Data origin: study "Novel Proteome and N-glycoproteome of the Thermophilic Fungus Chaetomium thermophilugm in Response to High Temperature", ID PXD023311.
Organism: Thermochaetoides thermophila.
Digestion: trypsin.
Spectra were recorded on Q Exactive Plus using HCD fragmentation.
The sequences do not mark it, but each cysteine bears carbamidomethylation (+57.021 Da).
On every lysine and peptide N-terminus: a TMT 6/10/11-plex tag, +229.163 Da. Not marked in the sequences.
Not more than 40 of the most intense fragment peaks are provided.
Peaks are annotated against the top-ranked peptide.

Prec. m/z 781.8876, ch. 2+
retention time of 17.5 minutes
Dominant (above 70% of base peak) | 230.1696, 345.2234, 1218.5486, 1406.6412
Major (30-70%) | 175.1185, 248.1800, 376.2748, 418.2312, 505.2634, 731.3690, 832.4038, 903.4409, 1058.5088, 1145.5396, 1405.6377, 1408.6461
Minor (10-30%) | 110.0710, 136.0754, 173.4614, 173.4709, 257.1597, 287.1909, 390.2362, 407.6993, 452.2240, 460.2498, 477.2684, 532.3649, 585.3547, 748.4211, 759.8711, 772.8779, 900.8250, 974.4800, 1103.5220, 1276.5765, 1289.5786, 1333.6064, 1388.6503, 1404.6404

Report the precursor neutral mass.
Result 1561.761 Da; calc: (m/z − 1.00728) × 2.

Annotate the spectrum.
175.1185 y1
345.2234 y3
460.2498 y4
731.3690 y7
1058.5088 y10
1145.5396 y11
1276.5765 y12
287.1909 b1
418.2312 b2
505.2634 b3
832.4038 b6
903.4409 b7
974.4800 b8
1103.5220 b9
1218.5486 b10
1289.5786 b11
1388.6503 b12
257.1597 y2-17
390.2362 a2
477.2684 a3
772.8779 precursor-18^2
230.1696 tag ion

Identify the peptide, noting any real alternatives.
* GMSPTEAAEDAVR (99%)